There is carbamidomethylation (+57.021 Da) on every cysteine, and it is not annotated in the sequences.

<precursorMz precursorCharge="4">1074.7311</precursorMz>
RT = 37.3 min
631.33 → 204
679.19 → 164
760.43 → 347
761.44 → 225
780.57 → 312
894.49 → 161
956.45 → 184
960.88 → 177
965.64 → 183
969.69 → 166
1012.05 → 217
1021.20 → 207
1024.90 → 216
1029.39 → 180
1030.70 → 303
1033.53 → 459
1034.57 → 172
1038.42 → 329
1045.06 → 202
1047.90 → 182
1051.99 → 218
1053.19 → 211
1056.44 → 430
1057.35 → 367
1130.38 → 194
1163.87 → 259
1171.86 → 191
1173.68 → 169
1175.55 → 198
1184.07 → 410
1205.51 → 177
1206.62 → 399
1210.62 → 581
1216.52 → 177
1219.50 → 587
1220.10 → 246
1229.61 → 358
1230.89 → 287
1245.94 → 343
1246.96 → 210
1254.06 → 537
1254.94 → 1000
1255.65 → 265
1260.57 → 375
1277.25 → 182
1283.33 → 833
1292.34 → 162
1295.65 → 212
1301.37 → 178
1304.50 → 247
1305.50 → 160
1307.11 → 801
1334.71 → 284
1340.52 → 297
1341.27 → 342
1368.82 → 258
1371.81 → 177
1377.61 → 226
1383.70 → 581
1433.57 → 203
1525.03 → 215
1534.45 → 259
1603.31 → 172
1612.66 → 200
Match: M[Oxidation]ADAILEGQQGVSDEEVAAEQNIDLDEKEKSEETEATEE
Confidence: 0.90
Could also be: none
Modifications: oxidation on M1; Calculated monoisotopic mass: 4294.8918 Da; Error: +0.8 ppm; Share of listed intensity explained: 43%; Bond coverage: 16 of 38; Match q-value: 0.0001; Protein: Small ribosomal subunit protein uS2 (rpsB, A0A6B0D0C7); Taxon: Staphylococcus aureus
Fragment matches:
ion	m/z
y22²⁺	1254.94
b35³⁺	1283.33
b36³⁺	1307.11
y21²⁺	1219.50
y38³⁺ or b38³⁺	1383.70
y28³⁺ or b10-NH3	1056.44
b33³⁺	1206.62
y34³⁺	1260.57
b12	1229.61
b7	760.43
b20²⁺	1030.70
b32³⁺	1163.87
y27²⁺	1534.45
y24²⁺	1368.82
y23²⁺	1304.50
b6	631.33
y25²⁺	1433.57
y29²⁺	1612.66
b11	1130.38
y6	679.19

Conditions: The analysed material came from Staphylococcus aureus. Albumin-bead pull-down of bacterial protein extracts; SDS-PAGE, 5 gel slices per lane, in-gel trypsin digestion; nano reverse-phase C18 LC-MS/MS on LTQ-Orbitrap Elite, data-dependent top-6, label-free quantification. Sample details: genotype: srtA deletion; treatment: albumin bait; extract: albumin pull-down. The enzyme used for digestion was trypsin. Instrument: LTQ Orbitrap Elite, CID. Fragment tolerance: 0.5 m/z.